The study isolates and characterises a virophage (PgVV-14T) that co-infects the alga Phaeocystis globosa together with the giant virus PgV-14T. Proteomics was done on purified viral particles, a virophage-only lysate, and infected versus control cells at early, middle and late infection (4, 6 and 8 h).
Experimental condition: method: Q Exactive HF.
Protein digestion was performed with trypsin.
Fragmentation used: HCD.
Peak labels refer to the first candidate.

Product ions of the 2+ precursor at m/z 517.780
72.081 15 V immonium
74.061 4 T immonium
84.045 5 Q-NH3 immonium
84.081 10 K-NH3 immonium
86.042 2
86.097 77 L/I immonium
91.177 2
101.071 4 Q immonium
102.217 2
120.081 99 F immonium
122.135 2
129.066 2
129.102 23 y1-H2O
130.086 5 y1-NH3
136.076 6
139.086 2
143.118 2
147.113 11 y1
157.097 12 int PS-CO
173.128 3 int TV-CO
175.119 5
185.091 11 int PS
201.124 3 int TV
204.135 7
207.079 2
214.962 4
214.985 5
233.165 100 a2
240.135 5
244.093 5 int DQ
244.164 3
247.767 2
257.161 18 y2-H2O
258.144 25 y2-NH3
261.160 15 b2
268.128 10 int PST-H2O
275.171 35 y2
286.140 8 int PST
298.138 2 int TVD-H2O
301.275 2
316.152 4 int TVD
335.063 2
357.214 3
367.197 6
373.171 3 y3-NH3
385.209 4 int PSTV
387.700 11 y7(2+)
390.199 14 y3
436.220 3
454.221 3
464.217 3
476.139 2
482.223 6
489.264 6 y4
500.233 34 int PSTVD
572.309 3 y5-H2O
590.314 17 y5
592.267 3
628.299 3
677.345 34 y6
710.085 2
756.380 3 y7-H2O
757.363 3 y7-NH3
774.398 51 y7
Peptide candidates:
- IFPSTVDQK (confident, 99%)
Modifications: none
Molecular formula: C47H75N11O15
Matched intensity: 88%
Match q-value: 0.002
Measured neutral mass: 1033.545 Da
Residues the ladder does not order: I1-F2